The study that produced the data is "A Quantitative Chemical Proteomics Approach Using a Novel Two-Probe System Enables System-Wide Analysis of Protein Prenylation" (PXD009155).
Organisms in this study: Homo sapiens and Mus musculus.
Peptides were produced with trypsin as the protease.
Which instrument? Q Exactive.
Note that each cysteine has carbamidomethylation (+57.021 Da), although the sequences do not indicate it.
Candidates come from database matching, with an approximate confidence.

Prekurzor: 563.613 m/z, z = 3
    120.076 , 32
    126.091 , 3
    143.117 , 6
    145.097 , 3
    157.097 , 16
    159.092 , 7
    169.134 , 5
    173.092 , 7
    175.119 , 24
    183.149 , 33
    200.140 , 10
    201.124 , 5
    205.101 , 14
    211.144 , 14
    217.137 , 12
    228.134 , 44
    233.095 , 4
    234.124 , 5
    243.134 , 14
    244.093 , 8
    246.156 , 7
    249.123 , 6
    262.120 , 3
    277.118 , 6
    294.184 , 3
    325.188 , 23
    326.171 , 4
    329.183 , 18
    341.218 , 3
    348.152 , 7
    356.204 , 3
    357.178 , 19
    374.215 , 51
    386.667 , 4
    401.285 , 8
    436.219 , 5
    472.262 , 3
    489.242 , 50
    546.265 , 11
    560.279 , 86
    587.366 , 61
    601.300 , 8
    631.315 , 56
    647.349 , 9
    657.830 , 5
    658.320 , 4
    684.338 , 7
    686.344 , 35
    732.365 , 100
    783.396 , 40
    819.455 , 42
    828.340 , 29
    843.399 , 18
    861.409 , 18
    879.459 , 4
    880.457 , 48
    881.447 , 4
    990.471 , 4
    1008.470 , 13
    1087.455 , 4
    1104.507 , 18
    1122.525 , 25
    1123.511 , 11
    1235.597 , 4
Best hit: GGLEPINFQ[Deamidated]TAADQAR - 0.95
PTMs: deamidation on Q9
Formula: C72H113N21O26
Calculated monoisotopic mass: 1687.8166 Da
Intensity explained: 62%
Backbone bonds with an ion: 13 of 15
Protein match: Ovalbumin (SERPINB14, P01012)
Position in protein: 128-143
Peak identities:
    120.076 , 32 unassigned
    126.091 , 3 unassigned
    143.117 , 6 unassigned
    145.097 , 3 TA-CO internal
    157.097 , 16 unassigned
    159.092 , 7 unassigned
    169.134 , 5 unassigned
    173.092 , 7 TA internal
    175.119 , 24 y1
    183.149 , 33 PI-CO internal
    200.140 , 10 a3
    201.124 , 5 unassigned
    205.101 , 14 unassigned
    211.144 , 14 PI internal
    217.137 , 12 unassigned
    228.134 , 44 b3
    233.095 , 4 unassigned
    234.124 , 5 NF-CO internal
    243.134 , 14 LE internal
    244.093 , 8 DQ internal
    246.156 , 7 y2
    249.123 , 6 FQ[Deamidated]-CO internal
    262.120 , 3 NF internal
    277.118 , 6 FQ[Deamidated] internal
    294.184 , 3 unassigned
    325.188 , 23 PIN internal
    326.171 , 4 unassigned
    329.183 , 18 a4
    341.218 , 3 unassigned
    348.152 , 7 unassigned
    356.204 , 3 y3-H2O
    357.178 , 19 b4
    374.215 , 51 y3
    386.667 , 4 unassigned
    401.285 , 8 unassigned
    436.219 , 5 b5-H2O
    472.262 , 3 unassigned
    489.242 , 50 y4
    546.265 , 11 unassigned
    560.279 , 86 y5
    587.366 , 61 unassigned
    601.300 , 8 PINFQ[Deamidated] internal
    631.315 , 56 y6
    647.349 , 9 unassigned
    657.830 , 5 y12-H2O(2+)
    658.320 , 4 y12-NH3(2+)
    684.338 , 7 unassigned
    686.344 , 35 unassigned
    732.365 , 100 y7
    783.396 , 40 unassigned
    819.455 , 42 unassigned
    828.340 , 29 unassigned
    843.399 , 18 y8-H2O
    861.409 , 18 y8
    879.459 , 4 unassigned
    880.457 , 48 unassigned
    881.447 , 4 unassigned
    990.471 , 4 y9-H2O
    1008.470 , 13 y9
    1087.455 , 4 unassigned
    1104.507 , 18 y10-H2O
    1122.525 , 25 y10
    1123.511 , 11 unassigned
    1235.597 , 4 y11